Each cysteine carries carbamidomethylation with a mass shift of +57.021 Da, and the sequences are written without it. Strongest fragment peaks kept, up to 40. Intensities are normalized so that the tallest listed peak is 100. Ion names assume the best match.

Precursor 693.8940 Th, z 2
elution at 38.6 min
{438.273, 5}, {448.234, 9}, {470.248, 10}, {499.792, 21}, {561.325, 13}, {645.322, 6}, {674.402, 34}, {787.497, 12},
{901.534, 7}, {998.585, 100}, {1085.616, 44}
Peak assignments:
m/z 448.234: y3
m/z 561.325: y4
m/z 674.402: y5
m/z 787.497: y6
m/z 901.534: y7
m/z 998.585: y8
m/z 499.792: y8²⁺
m/z 1085.616: y9
m/z 438.273: int PNII
Matches:
1. STLSPNIIILCR: 0.99
PTMs: only the fixed ones | Backbone bonds with an ion: 7 of 11 | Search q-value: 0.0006 | Measured neutral mass: 1385.773 Da | Order taken from the database: S1-L3, L10-R12

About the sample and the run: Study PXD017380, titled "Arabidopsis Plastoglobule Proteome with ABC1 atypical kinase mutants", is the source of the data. Sample: Arabidopsis thaliana. Sample conditions: strain: Col-0; time: 2.5 weeks growth; medium: soil, 16 hour photoperiod. Protein digestion was performed with trypsin. Note that the instrument was Q Exactive.